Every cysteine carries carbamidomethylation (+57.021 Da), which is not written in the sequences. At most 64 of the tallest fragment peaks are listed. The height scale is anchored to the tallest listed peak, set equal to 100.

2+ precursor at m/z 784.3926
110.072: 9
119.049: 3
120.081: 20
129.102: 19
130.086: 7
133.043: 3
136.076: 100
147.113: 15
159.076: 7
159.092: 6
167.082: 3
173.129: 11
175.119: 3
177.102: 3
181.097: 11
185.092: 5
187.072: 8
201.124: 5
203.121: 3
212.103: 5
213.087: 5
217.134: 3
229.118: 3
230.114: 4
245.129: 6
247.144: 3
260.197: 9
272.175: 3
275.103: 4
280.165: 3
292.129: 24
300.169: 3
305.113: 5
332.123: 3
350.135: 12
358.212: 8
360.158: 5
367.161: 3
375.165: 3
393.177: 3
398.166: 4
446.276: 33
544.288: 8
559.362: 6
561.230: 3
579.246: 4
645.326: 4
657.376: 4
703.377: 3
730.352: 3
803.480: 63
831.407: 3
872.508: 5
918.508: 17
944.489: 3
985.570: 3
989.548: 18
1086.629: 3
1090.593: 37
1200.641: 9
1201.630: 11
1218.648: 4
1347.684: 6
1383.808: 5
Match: DAYQTADPFIWLK (99%)
Modified residues: none
Formula: C75H106N16O21
Calculated mass: 1566.7718 Da
Precursor error: -0.8 ppm
Bonds covered: 10 of 12
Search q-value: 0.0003
Protein: Arsenite methyltransferase (NEMVEDRAFT_v1g98842, A7RZM6)
Measured neutral mass: 1566.771 Da
Order not shown by the fragments: D1-A2, P8-F9
Ions assigned: 120.081 Imm-F, 129.102 y1-H2O, 130.086 y1-NH3, 136.076 Imm-Y, 147.113 y1, 159.076 a2, 159.092 Imm-W, 185.092 int. DP-CO, 187.072 b2, 212.103 int. QT-H2O, 213.087 int. DP, 217.134 int. PF-CO, 230.114 int. QT, 245.129 int. PF, 260.197 y2, 272.175 int. IW-CO, 292.129 int. YQ, 300.169 int. IW, 332.123 b3-H2O, 350.135 b3, 358.212 int. PFI, 360.158 int. DPF, 375.165 int. YQT-H2O, 393.177 int. YQT, 446.276 y3, 544.288 int. PFIW, 559.362 y4, 561.230 b5-H2O, 579.246 b5, 657.376 int. PFIWL, 803.480 y6, 918.508 y7, 989.548 y8, 1090.593 y9, 1200.641 y10-H2O, 1201.630 y10-NH3, 1218.648 y10

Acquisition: Source organism: Nematostella vectensis. Proteins were proteolysed with trypsin. MS instrument: Q Exactive. The software merged each recognised isotope cluster into one peak at charge 1.